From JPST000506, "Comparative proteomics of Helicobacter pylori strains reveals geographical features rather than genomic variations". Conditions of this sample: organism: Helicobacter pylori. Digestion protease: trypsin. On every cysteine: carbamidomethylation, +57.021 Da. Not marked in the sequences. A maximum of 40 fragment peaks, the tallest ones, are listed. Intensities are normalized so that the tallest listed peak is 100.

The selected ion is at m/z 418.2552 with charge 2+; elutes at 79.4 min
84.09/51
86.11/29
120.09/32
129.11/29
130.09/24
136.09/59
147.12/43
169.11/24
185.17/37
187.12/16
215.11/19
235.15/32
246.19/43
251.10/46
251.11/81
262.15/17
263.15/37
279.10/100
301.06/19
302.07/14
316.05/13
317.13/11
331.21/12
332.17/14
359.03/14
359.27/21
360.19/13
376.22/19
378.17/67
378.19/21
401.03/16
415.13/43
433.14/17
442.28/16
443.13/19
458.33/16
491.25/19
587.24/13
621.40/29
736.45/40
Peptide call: VDYVIVK
How sure: 99%
Modifications: none | Elemental formula: C40H66N8O11 | Precursor mass error: +12.8 ppm | Bonds covered: 6 of 6 | Measured neutral mass: 834.496 Da
Annotation:
ion	m/z
y1 +K	147.12
y2 +V	246.19
y3 +I	359.27
y4 +V	458.33
y5 +Y	621.40
y6 +D	736.45
b2 +VD	215.11
b3 +Y	378.17
y1-NH3	130.09
y6-NH3++	360.19
int DYVI	491.25